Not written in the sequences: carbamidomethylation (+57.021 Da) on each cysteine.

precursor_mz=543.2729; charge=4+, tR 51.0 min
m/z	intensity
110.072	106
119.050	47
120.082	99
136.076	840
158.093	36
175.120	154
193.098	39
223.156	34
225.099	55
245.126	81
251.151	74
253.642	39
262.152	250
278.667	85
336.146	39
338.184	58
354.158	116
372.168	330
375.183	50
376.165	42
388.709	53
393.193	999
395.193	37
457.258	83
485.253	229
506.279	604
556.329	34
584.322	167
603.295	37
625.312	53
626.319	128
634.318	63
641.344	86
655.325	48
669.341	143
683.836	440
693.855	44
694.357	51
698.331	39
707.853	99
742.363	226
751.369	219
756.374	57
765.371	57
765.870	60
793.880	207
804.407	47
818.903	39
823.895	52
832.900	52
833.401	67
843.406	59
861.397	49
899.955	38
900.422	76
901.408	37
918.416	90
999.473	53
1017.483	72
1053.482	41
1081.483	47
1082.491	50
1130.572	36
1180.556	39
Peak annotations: 175.120 y1 +R, 262.152 y2 +S, 393.193 y3 +M, 506.279 y4 +L, 253.642 y4++, 669.341 y5 +Y, 756.374 y6 +S, 655.325 y10++, 683.836 y11++ +G, 765.371 y12++ +Y, 793.880 y13++ +G, 843.406 y14++ +V, 899.955 y15++ +L, 372.168 b3 +FSH, 485.253 b4 +L, 584.322 b5 +V, 641.344 b6 +G, 804.407 b7 +Y, 626.319 b11++, 707.853 b12++ +Y, 751.369 b13++ +S, 832.900 b14++ +Y, 158.093 y1-NH3, 245.126 y2-NH3, 375.183 y3-H2O, 376.165 y3-NH3, 354.158 b3-H2O, 742.363 b13-H2O++, 823.895 b14-H2O++, 457.258 a4, 556.329 a5, 223.156 int. HL-CO, 225.099 int. SH, 251.151 int. HL, 338.184 int. SHL, 110.072 immonium H, 120.082 immonium F, 136.076 immonium Y, 765.870 y12++ isotope, 833.401 b14++ isotope
Call: FSHLVGYGARYYSYLMSR (confident)
Elemental formula: C101H144N26O26S
Calculated monoisotopic mass: 2169.0466 Da
Precursor error: +7.3 ppm
Share of listed intensity explained: 84%
Backbone bonds with an ion: 13 of 17

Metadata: Organism(s): Homo sapiens. Cleaved with trypsin. Precursors were fragmented using HCD.